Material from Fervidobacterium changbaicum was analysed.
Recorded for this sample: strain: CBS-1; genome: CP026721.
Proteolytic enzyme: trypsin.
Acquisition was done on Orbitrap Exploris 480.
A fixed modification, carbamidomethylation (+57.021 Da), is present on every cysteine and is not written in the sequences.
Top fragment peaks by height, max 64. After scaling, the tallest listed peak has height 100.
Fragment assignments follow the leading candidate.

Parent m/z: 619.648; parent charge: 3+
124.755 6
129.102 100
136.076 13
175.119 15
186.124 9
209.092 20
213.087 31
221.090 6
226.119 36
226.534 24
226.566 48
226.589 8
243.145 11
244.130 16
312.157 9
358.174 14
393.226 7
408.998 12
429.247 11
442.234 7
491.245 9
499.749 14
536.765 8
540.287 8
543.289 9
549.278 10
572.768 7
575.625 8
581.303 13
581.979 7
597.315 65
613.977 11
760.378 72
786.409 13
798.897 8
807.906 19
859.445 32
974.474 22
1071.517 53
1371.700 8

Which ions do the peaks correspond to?
mz,ion
175.119,y1 +R
393.226,y3 +AF
540.287,y4 +F
597.315,y5 +G
760.378,y6 +Y
859.445,y7 +V
974.474,y8 +D
1071.517,y9 +P
581.303,y15^3
244.130,b2 +DK
358.174,b3 +N
786.409,b7
442.234,b8^2 +P
499.749,b9^2 +D
549.278,b10^2 +V
798.897,y14-NH3^2
226.119,b2-H2O
613.977,precursor-NH3^3
186.124,int. GK
213.087,int. PD
221.090,int. YG
243.145,int. KN
312.157,int. PDV
429.247,int. KDGK
136.076,imm. Y

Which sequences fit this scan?
DKNKDGKPDVYGFAFR
Match confidence: 99%